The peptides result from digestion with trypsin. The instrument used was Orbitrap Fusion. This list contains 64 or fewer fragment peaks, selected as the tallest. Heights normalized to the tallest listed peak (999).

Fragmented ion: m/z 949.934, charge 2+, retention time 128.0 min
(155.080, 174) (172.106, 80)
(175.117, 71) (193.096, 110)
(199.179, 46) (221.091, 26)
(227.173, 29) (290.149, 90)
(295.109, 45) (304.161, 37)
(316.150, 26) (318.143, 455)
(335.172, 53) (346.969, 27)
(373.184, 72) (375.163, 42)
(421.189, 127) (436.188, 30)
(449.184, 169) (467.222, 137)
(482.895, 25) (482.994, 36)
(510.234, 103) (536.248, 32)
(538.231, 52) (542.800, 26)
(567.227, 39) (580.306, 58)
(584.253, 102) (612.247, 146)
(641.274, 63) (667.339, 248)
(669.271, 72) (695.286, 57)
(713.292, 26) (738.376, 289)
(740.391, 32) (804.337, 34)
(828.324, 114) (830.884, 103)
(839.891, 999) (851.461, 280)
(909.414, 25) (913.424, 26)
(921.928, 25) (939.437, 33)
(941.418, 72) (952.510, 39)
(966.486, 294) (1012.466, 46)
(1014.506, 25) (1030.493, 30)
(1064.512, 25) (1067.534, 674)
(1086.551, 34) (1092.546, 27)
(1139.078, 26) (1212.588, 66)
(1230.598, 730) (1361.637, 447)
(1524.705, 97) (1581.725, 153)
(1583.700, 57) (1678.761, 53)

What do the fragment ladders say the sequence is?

The uncharged mass of the precursor at m/z 949.934 (2+) is 1897.853 Da.

y-ion ladder, read starting at the C-terminus, from H2O plus a proton (19.018):
y1 175.117: +156.099 = R
y2 304.161: +129.044 = E
y3 467.222: +163.061 = Y
y4 580.306: +113.084 = L/I
y5 667.339: +87.033 = S
y6 738.376: +71.037 = A
y7 851.461: +113.085 = L/I
y8 966.486: +115.025 = D
y9 1067.534: +101.048 = T
y10 1230.598: +163.064 = Y
y11 1361.637: +131.039 = M
y12 1524.705: +163.068 = Y
y13 1581.725: +57.020 = G
y14 1678.761: +97.036 = P
Last y ion to MH+: 220.10 = a gap that could be G + Y

In the b series, reading runs from the N-terminus and begins at a proton (1.007):
b2 221.091: +220.084 = a gap that could be G + Y
b3 318.143: +97.052 = P
b4 375.163: +57.020 = G
b5 538.231: +163.068 = Y
b6 669.271: +131.040 = M

What the steps support is <gap 220.084>PGYMYTDLASLYER; they leave the rest open. Mass does not tell L from I, so L stands for either.

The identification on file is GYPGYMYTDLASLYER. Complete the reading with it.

220.084 = GY (calculated 220.085)
Its calculated mass is 1897.856 Da, and the precursor gives 1897.853.

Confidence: 99%
Fragment ions: 839.891 y14^2, 1230.598 y10, 1067.534 y9, 318.143 b3, 1361.637 y11, 966.486 y8, 738.376 y6, 851.461 y7, 667.339 y5, 155.080 internal PG, 449.184 internal PGYM, 1581.725 y13, 612.247 internal PGYMY, 467.222 y3, 193.096 a2, 510.234 a5, 830.884 y14-H2O^2, 1524.705 y12, 290.149 a3, 941.418 parent-NH3^2, 669.271 b6, 175.117 y1, 1212.588 y10-H2O, 641.274 a6, 580.306 y4, 1678.761 y14, 538.231 b5, 295.109 internal YM, 375.163 b4, 304.161 y2, 221.091 b2, 713.292 internal PGYMYT